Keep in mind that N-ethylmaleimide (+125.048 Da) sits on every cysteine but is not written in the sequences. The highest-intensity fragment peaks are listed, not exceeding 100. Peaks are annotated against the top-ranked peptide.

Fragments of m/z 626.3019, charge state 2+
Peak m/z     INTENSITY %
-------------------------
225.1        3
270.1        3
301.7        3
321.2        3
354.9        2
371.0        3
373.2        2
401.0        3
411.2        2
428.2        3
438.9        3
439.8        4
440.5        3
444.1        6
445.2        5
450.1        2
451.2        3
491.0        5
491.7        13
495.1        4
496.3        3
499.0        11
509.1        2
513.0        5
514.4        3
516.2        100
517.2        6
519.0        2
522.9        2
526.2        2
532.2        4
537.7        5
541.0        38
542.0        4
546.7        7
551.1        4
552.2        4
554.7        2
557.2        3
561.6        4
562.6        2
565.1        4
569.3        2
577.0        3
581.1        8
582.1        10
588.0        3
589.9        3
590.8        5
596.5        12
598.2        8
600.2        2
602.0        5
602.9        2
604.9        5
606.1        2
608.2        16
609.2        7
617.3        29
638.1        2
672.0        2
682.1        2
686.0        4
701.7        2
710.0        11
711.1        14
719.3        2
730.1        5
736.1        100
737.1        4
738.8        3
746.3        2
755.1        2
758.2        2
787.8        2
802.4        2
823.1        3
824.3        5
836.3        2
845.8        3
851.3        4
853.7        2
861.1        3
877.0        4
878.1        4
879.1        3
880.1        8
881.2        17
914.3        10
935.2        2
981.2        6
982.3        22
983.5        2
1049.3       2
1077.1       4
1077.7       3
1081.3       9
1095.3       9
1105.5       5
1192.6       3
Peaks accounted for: y5 at 736.1; y6 at 851.3; y7 at 982.3; y7(2+) at 491.7; y8 at 1095.3; b2 at 270.1; b3 at 401.0; b4 at 516.2; b7 at 914.3; a3 at 373.2; precursor-H2O(2+) at 617.3; b4 iso1 at 517.2; y5 iso1 at 737.1
Leading candidate: RLMDIGCYR
ID confidence: 99%
PTMs: only the fixed ones; Elemental formula: C53H86N16O15S2; Monoisotopic mass: 1250.5900 Da; Matched intensity: 43%; Cleavages seen: 5 of 8; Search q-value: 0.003

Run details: Protease: trypsin. The spectra come from Orbitrap Fusion Lumos, and fragmentation was by CID. Fragment masses are of low resolution, good to about 0.5 m/z.